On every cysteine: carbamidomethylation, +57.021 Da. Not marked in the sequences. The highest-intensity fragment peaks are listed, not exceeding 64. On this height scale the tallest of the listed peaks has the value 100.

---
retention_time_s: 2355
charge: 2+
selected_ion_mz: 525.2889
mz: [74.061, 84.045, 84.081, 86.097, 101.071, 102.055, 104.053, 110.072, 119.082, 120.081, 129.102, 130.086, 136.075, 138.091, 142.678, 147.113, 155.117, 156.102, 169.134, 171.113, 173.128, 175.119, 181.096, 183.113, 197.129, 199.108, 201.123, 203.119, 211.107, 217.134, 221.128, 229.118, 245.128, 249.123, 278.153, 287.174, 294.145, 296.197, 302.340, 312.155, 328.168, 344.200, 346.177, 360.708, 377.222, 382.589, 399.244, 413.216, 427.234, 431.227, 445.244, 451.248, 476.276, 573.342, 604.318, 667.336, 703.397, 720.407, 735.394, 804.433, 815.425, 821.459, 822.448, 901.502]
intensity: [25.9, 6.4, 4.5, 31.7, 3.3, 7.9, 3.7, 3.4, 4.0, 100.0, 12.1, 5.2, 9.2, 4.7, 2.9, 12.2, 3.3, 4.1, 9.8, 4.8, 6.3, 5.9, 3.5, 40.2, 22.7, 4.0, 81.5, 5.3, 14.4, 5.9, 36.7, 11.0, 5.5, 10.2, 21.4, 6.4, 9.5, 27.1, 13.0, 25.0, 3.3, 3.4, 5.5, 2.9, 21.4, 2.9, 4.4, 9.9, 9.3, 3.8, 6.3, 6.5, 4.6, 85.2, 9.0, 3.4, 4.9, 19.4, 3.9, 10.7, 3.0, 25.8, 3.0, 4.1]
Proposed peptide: EVTFPVVMK
Reliability: 0.99
PTMs: none; Formula: C49H80N10O13S; Calculated monoisotopic mass: 1048.5627 Da; Precursor mass error: +0.5 ppm; Backbone bonds with an ion: 6 of 8; Protein match: Acyl-CoA synthetase (NDP forming) (QR46_0154, A0A132P0I2); Location: 522-530; Neutral mass: 1048.563 Da; Order not shown by the fragments: E1-V2, P5-V6
Fragment assignments: 74.061 (imm(T)) | 84.045 (imm(E-H2O)) | 84.081 (imm(K-NH3)) | 102.055 (a1) | 104.053 (imm(M)) | 120.081 (imm(F)) | 129.102 (y1-H2O) | 130.086 (y1-NH3) | 147.113 (y1) | 169.134 (PV-CO internal) | 197.129 (PV internal) | 201.123 (a2) | 211.107 (b2-H2O) | 217.134 (FP-CO internal) | 221.128 (TF-CO internal) | 229.118 (b2) | 245.128 (FP internal) | 249.123 (TF internal) | 278.153 (y2) | 287.174 (y5²⁺) | 296.197 (PVV internal) | 312.155 (b3-H2O) | 328.168 (TFP-H2O internal) | 346.177 (TFP internal) | 360.708 (y6²⁺) | 377.222 (y3) | 427.234 (PVVM internal) | 445.244 (VTFP internal) | 573.342 (y5) | 720.407 (y6) | 804.433 (y7-NH3) | 821.459 (y7)

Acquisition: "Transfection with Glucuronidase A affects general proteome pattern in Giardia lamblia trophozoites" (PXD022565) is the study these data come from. The sample was obtained from Giardia duodenalis assemblage B. The sample: strain: WBC6; material: trophozoites; genotype: wild type (untransfected); medium: modified TYI-S-33. Protein digestion was performed with trypsin. Fragmentation was carried out by HCD, with Q Exactive HF as the instrument.